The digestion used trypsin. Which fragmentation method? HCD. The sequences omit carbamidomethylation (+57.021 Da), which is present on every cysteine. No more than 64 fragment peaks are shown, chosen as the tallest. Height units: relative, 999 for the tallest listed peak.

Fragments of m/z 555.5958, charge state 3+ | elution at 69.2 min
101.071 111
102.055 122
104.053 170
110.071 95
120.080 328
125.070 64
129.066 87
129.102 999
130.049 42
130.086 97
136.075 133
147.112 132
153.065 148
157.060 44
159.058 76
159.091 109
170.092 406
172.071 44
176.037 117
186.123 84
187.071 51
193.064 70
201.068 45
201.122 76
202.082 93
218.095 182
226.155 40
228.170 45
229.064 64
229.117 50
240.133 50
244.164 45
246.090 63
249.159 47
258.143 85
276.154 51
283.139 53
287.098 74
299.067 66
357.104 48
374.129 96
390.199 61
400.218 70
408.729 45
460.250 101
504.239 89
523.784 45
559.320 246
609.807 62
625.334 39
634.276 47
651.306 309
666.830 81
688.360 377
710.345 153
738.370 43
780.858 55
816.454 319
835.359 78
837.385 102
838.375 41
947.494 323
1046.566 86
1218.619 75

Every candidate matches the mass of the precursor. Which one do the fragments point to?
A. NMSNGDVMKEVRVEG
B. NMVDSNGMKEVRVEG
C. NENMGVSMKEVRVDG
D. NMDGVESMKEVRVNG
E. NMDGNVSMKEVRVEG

NMSNGDVMKEVRVEG (A). Matching the b and y ions to the spectrum gives 13 for A, 8 for B, 0 for C, 2 for D and 8 for E.

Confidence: 99%
Ions assigned:
m/z 102.055: E immonium
m/z 104.053: M immonium
m/z 187.071: y2-H2O+
m/z 218.095: a2+
m/z 229.064: b2-NH3+
m/z 246.090: b2+
m/z 287.098: internal NGD
m/z 374.129: internal SNGD
m/z 400.218: y7-NH3++
m/z 408.729: y7++
m/z 460.250: y4+
m/z 523.784: y9++
m/z 559.320: y5+
m/z 609.807: y11++
m/z 666.830: y12++
m/z 688.360: y6+
m/z 710.345: y13++
m/z 816.454: y7+
m/z 947.494: y8+
m/z 1046.566: y9+
m/z 1218.619: y11+